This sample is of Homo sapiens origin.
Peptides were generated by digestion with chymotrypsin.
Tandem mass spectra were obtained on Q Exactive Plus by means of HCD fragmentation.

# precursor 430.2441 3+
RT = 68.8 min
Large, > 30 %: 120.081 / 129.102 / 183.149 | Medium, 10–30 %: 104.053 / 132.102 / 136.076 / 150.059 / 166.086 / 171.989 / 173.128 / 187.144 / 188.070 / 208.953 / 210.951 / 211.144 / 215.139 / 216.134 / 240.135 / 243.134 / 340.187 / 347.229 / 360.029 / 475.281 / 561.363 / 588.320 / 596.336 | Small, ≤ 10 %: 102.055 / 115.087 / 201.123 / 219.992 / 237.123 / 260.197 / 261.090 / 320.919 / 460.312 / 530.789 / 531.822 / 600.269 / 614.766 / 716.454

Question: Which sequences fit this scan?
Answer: PLEMEKTISKL
Confidence in the match: very high, 99%
Other possibilities: none in contention

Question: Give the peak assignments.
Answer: imm. E = 102.055, imm. M = 104.053, y1 = 132.102, a2 = 183.149, b2 = 211.144, y2 = 260.197, b3 = 340.187, y3 = 347.229, y4 = 460.312, y9-H2O 2+ = 530.789, y5 = 561.363, y10 2+ = 596.336, b5 = 600.269